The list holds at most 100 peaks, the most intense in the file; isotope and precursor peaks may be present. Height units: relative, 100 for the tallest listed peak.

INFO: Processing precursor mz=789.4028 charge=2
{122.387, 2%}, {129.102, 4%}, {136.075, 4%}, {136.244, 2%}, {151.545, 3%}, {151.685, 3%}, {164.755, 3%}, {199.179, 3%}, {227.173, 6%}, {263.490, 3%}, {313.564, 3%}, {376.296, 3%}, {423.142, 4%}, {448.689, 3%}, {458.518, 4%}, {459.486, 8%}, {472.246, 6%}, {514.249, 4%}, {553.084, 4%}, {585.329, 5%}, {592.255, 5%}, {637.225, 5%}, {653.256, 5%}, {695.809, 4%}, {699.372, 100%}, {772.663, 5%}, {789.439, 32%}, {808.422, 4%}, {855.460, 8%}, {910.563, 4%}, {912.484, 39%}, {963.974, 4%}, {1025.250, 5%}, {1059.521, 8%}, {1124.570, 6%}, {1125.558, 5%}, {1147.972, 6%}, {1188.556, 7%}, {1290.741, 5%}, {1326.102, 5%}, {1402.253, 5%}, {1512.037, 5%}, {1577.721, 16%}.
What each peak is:
- y6, 699.372
- y8 +GV, 855.460
- y9 +G, 912.484
- y10 +M(ox), 1059.521
- y11 +E, 1188.556
- b2 +IL, 227.173
- a2, 199.179
- immonium Y, 136.075
What it could be:
- ILYEM(ox)GGVPENIAR - 90%
PTMs: oxidation on M5 | Elemental formula: C69H112N18O22S | Theoretical neutral mass: 1576.7919 Da | Bond coverage: 6 of 13 | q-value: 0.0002 | From protein: Large ribosomal subunit protein uL16c (rpl16, P56793) | Residues: 102-115 | Protein's organism: Arabidopsis thaliana | Precursor neutral mass: 1576.791 Da | Order not fixed by the main ion series: G7-V8, P9-R14

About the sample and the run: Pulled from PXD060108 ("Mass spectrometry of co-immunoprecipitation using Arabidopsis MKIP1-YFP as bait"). This one is from Arabidopsis thaliana. Experimental condition: strain: Col-0; extract: anti-YFP co-immunoprecipitate. The digesting enzyme was trypsin. Run on Q Exactive. Charge deconvolution was applied to those fragments whose charge was readable.